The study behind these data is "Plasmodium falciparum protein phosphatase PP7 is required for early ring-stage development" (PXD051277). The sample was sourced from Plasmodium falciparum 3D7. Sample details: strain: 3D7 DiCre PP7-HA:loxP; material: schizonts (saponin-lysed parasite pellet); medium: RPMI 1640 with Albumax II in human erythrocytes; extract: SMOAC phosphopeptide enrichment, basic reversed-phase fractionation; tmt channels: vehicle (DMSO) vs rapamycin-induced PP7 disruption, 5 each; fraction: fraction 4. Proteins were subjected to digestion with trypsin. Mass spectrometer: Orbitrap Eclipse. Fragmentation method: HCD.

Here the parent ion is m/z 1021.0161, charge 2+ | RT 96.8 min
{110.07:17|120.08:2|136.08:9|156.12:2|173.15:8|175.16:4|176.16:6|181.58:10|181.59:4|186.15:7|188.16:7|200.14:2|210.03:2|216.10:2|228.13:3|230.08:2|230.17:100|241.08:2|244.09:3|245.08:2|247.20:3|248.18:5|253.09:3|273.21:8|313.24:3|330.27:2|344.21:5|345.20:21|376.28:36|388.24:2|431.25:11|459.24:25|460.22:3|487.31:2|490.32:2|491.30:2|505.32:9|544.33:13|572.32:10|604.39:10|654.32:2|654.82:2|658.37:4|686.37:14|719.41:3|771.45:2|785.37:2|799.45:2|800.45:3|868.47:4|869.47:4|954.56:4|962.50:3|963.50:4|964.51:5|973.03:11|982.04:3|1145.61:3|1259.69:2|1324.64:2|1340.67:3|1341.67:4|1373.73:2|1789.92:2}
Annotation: 230.17 (whole tag) | 345.20 (b1) | 376.28 (y1) | 431.25 (a2) | 459.24 (b2) | 487.31 (y2-H2O) | 505.32 (y2) | 544.33 (a3) | 572.32 (b3) | 604.39 (y3) | 658.37 (a4) | 686.37 (b4) | 719.41 (y4) | 771.45 (a5) | 799.45 (b5) | 868.47 (b6-H3PO4) | 869.47 (b6-H3PO4 iso1) | 962.50 (y6)
First choice: (+229.16)-DNINIS(+79.97)INEDVEK(+229.16)
Est. probability: 99%
Modifications: a TMT 6/10/11-plex tag on the N-terminus, phosphorylation on S6 and a TMT 6/10/11-plex tag on K13
Chemical formula: C78[13C]8H144N19[15N]2O33P
Share of listed intensity explained: 59%
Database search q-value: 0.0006
Species: Plasmodium falciparum
Measured neutral mass: 2040.018 Da
Stretches of unproven order: S6-I7, N8-E9